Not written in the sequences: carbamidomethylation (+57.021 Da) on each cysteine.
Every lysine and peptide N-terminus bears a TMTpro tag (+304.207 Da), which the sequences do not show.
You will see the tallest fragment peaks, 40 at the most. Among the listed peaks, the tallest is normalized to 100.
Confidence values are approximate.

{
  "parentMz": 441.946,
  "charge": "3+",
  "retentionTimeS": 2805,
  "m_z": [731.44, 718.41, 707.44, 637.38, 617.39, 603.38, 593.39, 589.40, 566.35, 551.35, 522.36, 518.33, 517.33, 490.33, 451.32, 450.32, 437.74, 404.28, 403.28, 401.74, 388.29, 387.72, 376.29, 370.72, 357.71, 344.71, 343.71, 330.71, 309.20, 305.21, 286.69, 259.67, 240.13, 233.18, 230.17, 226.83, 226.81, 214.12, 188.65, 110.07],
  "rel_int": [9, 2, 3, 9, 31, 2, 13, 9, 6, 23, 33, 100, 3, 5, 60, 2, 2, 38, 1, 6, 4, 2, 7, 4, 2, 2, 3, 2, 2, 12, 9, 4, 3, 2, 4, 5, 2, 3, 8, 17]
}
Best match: VNVNAAK (very strong, 99%)
Calculated monoisotopic mass: 1322.8167 Da | Cleavages seen: 6 of 6 | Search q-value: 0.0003 | Stretches of unproven order: none
Ions assigned: 214.12 -> internal-NV; 305.21 -> whole tag; 376.29 -> a1; 404.28 -> b1; 451.32 -> y1; 490.33 -> a2; 518.33 -> b2; 522.36 -> y2; 589.40 -> a3; 593.39 -> y3; 617.39 -> b3; 707.44 -> y4; 731.44 -> b4

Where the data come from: The digestion used trypsin. Analysis was carried out on Orbitrap Fusion Lumos.